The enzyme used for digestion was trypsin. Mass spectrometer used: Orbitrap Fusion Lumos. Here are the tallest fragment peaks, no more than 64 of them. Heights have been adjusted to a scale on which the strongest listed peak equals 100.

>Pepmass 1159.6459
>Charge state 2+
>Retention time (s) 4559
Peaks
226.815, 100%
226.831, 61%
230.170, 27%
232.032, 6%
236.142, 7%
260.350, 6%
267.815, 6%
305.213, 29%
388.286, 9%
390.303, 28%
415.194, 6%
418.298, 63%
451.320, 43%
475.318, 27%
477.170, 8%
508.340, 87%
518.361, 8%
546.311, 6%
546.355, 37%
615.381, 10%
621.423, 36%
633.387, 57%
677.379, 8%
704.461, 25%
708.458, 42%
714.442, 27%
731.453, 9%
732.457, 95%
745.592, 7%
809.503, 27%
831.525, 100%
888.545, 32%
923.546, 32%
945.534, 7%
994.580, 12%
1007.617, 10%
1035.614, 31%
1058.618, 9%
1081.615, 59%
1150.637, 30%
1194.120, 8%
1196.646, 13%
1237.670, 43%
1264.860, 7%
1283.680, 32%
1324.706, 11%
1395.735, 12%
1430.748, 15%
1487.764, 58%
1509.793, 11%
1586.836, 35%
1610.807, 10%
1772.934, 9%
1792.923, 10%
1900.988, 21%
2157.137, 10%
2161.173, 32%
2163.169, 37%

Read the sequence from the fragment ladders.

Precursor m/z = 1159.6459, charge = 2+, neutral mass = 2317.277 Da.

The y series goes from the C-terminus, and its starting value is water plus a proton (19.018):
y1 451.320: +432.302 = K(+304.21)
y2 508.340: +57.020 = G
y3 621.423: +113.083 = L/I
y4 708.458: +87.035 = S
y5 809.503: +101.045 = T
y6 923.546: +114.043 = N
y7 994.580: +71.034 = A
y8 1081.615: +87.035 = S
y9 1196.646: +115.031 = D
y10 1283.680: +87.034 = S
y11 1430.748: +147.068 = F
y12 1487.764: +57.016 = G
y13 1586.836: +99.072 = V
y 1772.934: +186.098 = possibly W, or S + V
y 1900.988: +128.054 = possibly Q, or A + G
What is left from the last y ion to MH+: 417.30 = L/I with the terminal +304.21

The b ions, taken from the N-terminus, build up from a proton (1.007):
b1 418.298: +417.291 = L/I with the terminal +304.21
b2 475.318: +57.020 = G
b3 546.355: +71.037 = A
b4 633.387: +87.032 = S
b5 732.457: +99.070 = V
b6 831.525: +99.068 = V
b7 888.545: +57.020 = G
b8 1035.614: +147.069 = F
b10 1237.670: +202.056 = possibly D + S
b11 1324.706: +87.036 = S
b12 1395.735: +71.029 = A
b13 1509.793: +114.058 = N

Calculated mass 2317.277 Da; matched peptide (+304.21)-LGASVVGFSDSANTSLGK(+304.21). Telling L from I takes more than these masses.

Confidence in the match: very high
Peak identities: 451.320: y1 +K(+304.21), 508.340: y2 +G, 621.423: y3 +L, 708.458: y4 +S, 809.503: y5 +T, 923.546: y6 +N, 994.580: y7 +A, 1081.615: y8 +S, 1196.646: y9 +D, 1283.680: y10 +S, 1430.748: y11 +F, 1487.764: y12 +G, 1586.836: y13 +V, 1772.934: y15 +SV, 1900.988: y17 +GA, 418.298: b1 +(+304.21)-L, 475.318: b2 +G, 546.355: b3 +A, 633.387: b4 +S, 732.457: b5 +V, 831.525: b6 +V, 888.545: b7 +G, 1035.614: b8 +F, 1237.670: b10 +SD, 1324.706: b11 +S, 1395.735: b12 +A, 1509.793: b13 +N, 615.381: b4-H2O, 714.442: b5-H2O, 1792.923: b16-H2O, 390.303: a1, 518.361: a3, 704.461: a5, 1007.617: a8, 1150.637: precursor-H2O++, 305.213: intact tag